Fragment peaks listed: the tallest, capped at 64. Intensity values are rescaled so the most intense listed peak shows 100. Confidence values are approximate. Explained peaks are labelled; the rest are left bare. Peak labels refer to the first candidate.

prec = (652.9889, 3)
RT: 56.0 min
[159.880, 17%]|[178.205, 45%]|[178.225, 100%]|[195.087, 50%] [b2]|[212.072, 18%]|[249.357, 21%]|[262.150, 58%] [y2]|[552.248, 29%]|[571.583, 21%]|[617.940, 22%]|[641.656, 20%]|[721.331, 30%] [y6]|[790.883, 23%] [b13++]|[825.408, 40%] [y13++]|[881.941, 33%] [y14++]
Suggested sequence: GHLAK[GG]IYAMHWGTDSR, strong
PTMs: a diglycine remnant of ubiquitin on K5
Elemental formula: C86H129N27O24S
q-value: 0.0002
Residues whose order the peaks leave open: G1-H2, A4-H10, W11-T13, S15-R16

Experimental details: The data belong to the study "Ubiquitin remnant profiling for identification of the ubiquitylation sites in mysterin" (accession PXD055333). This sample is of Homo sapiens origin. Sample details: strain: HEK293T; material: cells; genotype: mysterin ATPase mutant (K2426A/K2775A) overexpression; extract: K-ε-GG ubiquitin remnant peptide enrichment. Digested with trypsin. Which instrument and fragmentation? Orbitrap Fusion Lumos and HCD.